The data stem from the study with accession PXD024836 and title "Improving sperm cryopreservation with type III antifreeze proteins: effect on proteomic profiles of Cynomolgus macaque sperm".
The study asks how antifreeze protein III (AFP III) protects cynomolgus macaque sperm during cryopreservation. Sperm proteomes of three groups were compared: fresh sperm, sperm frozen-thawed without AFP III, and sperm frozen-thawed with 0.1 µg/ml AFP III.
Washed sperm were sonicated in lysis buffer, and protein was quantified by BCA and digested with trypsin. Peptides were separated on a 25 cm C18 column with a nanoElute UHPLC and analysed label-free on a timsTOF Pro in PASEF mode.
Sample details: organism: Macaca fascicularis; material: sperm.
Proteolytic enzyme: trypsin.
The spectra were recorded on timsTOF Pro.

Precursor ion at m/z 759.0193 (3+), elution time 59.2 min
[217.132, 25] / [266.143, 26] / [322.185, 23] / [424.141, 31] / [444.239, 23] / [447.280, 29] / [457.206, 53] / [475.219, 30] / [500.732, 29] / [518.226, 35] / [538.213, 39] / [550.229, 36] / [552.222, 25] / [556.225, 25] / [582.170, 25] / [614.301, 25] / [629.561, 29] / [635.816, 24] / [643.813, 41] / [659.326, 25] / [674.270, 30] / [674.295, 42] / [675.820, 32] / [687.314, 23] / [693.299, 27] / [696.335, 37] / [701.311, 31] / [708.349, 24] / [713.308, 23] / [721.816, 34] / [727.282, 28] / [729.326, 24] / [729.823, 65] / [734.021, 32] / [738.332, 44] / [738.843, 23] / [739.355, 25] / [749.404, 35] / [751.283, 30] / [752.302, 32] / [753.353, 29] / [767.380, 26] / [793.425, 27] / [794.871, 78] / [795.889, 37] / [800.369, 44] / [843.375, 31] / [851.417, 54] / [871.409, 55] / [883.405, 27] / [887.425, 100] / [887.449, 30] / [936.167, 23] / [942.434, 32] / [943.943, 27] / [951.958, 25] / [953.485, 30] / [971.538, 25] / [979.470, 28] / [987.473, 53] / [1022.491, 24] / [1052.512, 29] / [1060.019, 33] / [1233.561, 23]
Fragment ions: 550.229 = y4; 800.369 = y6; 871.409 = y7; 1233.561 = y10; 674.295 = y11^2; 738.332 = y12^2; 794.871 = y13^2; 851.417 = y14^2; 687.314 = b8; 729.326 = y12-18^2; 729.823 = y12-17^2; 942.434 = y16-18^2; 556.225 = b7-18; 753.353 = precursor-17^3; 322.185 = internal-AIH
Top candidate: GTGSAEALLQNAYQAIHN[Deamidated]EMR (confidence 0.85)
Elemental formula: C95H151N29O34S
Precursor error: -14.9 ppm
Explained intensity: 28%
Cleavages seen: 8 of 20
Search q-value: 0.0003